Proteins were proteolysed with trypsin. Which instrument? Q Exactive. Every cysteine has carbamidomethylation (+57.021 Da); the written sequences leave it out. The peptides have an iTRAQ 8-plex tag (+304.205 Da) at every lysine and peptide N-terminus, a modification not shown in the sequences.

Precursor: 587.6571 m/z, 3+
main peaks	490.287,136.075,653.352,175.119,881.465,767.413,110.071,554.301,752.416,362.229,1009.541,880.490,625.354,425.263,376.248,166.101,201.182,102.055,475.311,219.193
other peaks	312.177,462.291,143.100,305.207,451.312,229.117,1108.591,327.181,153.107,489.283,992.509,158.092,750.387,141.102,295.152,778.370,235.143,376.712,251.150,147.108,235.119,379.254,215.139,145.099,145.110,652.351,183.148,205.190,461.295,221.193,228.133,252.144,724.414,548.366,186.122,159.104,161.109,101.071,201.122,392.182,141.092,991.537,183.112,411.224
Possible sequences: {"GQYVELNVELHR": "99%"}
Modified residues: only the fixed ones | Chemical formula: C71[13C]7H125N22[15N]O23 | Precursor error: -1.7 ppm | Explained intensity: 74% | Backbone bonds with an ion: 11 of 11 | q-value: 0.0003 | From protein: Very long-chain fatty acid transport protein (FATP4, A0A6N0C0H8) | Organism: Ctenopharyngodon idella
Annotation: imm. Q 101.071 | imm. E 102.055 | imm. H 110.071 | imm. Y 136.075 | y(1)-NH3 158.092 | y(1) 175.119 | int(VE-CO) 201.122 | int(LN) 228.133 | int(VE) 229.117 | int(LH) 251.150 | y(2)-NH3 295.152 | y(2) 312.177 | b(1) 362.229 | int(YVE) 392.182 | y(3) 425.263 | a(2) 462.291 | b(2) 490.287 | y(4) 554.301 | a(3) 625.354 | b(3) 653.352 | y(6)-NH3 750.387 | b(4) 752.416 | y(6) 767.413 | y(7) 880.490 | b(5) 881.465 | y(8)-H2O 991.537 | y(8)-NH3 992.509 | y(8) 1009.541 | b(7) 1108.591